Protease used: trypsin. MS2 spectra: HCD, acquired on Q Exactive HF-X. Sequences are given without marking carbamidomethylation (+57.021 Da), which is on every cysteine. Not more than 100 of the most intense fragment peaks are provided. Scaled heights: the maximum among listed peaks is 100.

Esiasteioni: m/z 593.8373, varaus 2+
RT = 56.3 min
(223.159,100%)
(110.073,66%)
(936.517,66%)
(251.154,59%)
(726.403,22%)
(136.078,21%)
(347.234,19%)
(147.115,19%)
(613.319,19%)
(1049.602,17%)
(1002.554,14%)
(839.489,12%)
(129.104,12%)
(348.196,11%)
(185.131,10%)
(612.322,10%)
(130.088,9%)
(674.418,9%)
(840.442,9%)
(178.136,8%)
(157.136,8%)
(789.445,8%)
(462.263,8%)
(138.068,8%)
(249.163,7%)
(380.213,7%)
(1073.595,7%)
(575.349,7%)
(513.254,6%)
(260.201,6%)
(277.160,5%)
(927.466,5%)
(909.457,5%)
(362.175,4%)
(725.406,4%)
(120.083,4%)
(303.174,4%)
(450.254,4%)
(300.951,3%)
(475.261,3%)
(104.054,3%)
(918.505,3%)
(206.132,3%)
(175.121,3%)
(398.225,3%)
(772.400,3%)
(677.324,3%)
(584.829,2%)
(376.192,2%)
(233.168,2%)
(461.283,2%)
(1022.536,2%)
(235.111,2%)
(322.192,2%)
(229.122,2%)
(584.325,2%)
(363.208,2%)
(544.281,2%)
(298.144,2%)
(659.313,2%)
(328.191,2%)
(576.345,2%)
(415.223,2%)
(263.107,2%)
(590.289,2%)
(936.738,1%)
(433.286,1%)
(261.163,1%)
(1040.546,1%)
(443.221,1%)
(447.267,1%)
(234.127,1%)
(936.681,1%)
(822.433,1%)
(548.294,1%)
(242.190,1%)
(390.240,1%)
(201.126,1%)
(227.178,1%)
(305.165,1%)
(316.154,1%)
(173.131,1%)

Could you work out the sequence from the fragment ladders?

Converting the precursor at m/z 593.8373 (2+) to neutral mass gives 1185.660 Da.

From the C-terminus, the y series, with water plus one proton (19.018) as its origin:
y1 147.115: +128.097 = K
y2 260.201: +113.086 = L/I
y3 347.234: +87.033 = S
y4 462.263: +115.029 = D
y5 575.349: +113.086 = L/I
y6 674.418: +99.069 = V
y7 789.445: +115.027 = D
y8 936.517: +147.072 = F
y9 1049.602: +113.085 = L/I
MH+ exceeds the last y ion by 137.07, corresponding to H

In the b series, reading runs from the N-terminus and begins at a proton (1.007):
b2 251.154: +250.147 = possibly H + L/I
b3 398.225: +147.071 = F
b4 513.254: +115.029 = D
b5 612.322: +99.068 = V
b6 725.406: +113.084 = L/I
b7 840.442: +115.036 = D
b8 927.466: +87.024 = S
(MH+ - H2O) less the final b ion: 241.19 = possibly K + L/I

The peptide matched here is HIFDVLDSLK; its mass is calculated as 1185.639 Da. The masses do not tell L from I, so that choice is not read from the ladders.

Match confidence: 0.99
Ion assignments: 110.073: imm H; 120.083: imm F; 129.104: y1-H2O; 130.088: y1-NH3; 147.115: y1; 173.131: internal SL-CO; 201.126: internal SL; 223.159: a2; 229.122: internal LD; 233.168: internal IF-CO; 235.111: internal FD-CO; 242.190: y2-H2O; 251.154: b2; 260.201: y2; 261.163: internal IF; 263.107: internal FD; 298.144: internal LDS-H2O; 316.154: internal LDS; 328.191: internal DVL; 347.234: y3; 362.175: internal FDV; 363.208: b6^2; 376.192: internal IFD; 380.213: b3-H2O; 398.225: b3; 415.223: internal VLDS; 443.221: internal DVLD; 462.263: y4; 475.261: internal IFDV; 513.254: b4; 575.349: y5; 584.325: a5; 584.829: precursor-H2O^2; 612.322: b5; 674.418: y6; 725.406: b6; 789.445: y7; 822.433: b7-H2O; 840.442: b7; 909.457: b8-H2O; 918.505: y8-H2O; 927.466: b8; 936.517: y8; 1022.536: b9-H2O; 1049.602: y9
Probable second peptide in the scan: IAYLLYQFR, 2+, precursor 593.84. Ions: 175.121: y1; 185.131: b2; 322.192: y2; 348.196: b3; 450.254: y3; 461.283: b4; 613.319: y4; 726.403: y5; 839.489: y6; 1002.554: y7; 1073.595: y8